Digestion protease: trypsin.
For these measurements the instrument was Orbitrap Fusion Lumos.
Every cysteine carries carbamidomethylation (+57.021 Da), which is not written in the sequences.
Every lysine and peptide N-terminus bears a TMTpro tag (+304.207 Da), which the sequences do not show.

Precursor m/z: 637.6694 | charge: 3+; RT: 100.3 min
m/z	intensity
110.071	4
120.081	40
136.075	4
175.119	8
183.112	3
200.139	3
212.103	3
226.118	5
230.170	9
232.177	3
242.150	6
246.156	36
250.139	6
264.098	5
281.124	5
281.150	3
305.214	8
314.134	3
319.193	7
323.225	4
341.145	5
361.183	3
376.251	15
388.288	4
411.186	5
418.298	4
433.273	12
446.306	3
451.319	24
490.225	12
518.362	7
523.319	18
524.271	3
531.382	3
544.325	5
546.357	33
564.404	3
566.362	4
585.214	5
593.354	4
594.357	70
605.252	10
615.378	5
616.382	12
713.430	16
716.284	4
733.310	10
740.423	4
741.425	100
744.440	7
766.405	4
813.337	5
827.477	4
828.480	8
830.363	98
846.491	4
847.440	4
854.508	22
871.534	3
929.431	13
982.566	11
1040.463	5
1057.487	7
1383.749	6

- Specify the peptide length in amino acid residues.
  A total of 14 residues.

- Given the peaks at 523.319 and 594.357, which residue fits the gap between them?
  Gap: 71.038 | Match: alanine (A) | Residue mass: 71.037

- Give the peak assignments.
  175.119 -> y1, 246.156 -> y2, 361.183 -> y3, 490.225 -> y4, 605.252 -> y5, 733.310 -> y6, 830.363 -> y7, 929.431 -> y8, 1057.487 -> y9, 376.251 -> b1, 523.319 -> b2, 594.357 -> b3, 741.425 -> b4, 854.508 -> b5, 982.566 -> b6, 716.284 -> y6-NH3, 813.337 -> y7-NH3, 1040.463 -> y9-NH3, 566.362 -> a3, 713.430 -> a4, 226.118 -> int PQ, 242.150 -> int IQ, 341.145 -> int PQD, 585.214 -> int PQDED, 120.081 -> imm(F), 305.214 -> tag ion

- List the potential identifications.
  #1 AFAFIQVPQDEDAR, 99%

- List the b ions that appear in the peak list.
  b1, b2, b3, b4, b5 and b6.

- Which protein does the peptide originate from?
  Staphylococcal nuclease domain-containing protein 1 (Snd1, Q78PY7), residues 797 to 810.